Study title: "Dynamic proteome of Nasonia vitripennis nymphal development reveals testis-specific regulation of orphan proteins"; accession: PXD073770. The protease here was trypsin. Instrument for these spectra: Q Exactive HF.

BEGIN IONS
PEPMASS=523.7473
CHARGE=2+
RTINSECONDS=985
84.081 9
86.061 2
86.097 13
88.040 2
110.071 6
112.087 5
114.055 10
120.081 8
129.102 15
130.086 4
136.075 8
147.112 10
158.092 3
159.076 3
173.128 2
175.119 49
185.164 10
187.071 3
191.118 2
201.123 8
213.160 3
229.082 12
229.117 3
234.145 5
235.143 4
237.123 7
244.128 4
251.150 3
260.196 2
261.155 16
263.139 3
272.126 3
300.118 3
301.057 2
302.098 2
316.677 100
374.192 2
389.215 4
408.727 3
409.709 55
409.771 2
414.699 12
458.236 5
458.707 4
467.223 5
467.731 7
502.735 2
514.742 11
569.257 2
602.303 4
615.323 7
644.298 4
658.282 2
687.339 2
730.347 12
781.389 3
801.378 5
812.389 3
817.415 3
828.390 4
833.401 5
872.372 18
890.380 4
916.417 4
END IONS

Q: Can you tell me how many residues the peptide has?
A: The peptide has 9 residues.

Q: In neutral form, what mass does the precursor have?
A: 1045.480 Da, obtained as 2 × (m/z − 1.00728).

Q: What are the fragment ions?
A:
y1 +R	175.119
y3 +VD	389.215
y5++ +SR	316.677
y6++ +D	374.192
y7++ +A	409.709
y8++ +D	467.223
b1 +[Acetyl]-A	114.055
b2 +D	229.082
b3 +A	300.118
b6 +DSR	658.282
b8 +VD	872.372
y1-NH3	158.092
y5-NH3	615.323
y6-NH3	730.347
y7-NH3	801.378
y8-NH3	916.417
y8-NH3++	458.707
a1	86.061
a3	272.126
parent-H2O++	514.742
int DA-CO	159.076
int DA	187.071
int DAD	302.098
int DSRV	458.236
immonium D	88.040
immonium R-NH3	112.087

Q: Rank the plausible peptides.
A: [Acetyl]-ADADSRVDR
Confidence in the match: 99%
Could also be: none close

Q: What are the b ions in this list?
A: b1, b2, b3, b6 and b8.

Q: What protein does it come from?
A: Myosin heavy chain, non-muscle (A0A7M7PWB7), residues 2 to 10; number of other genes with the same peptide: 3.

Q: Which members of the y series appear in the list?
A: y1, y3, y5, y6, y7 and y8.

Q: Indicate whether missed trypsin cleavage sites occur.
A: Yes: after R6 (1 in all).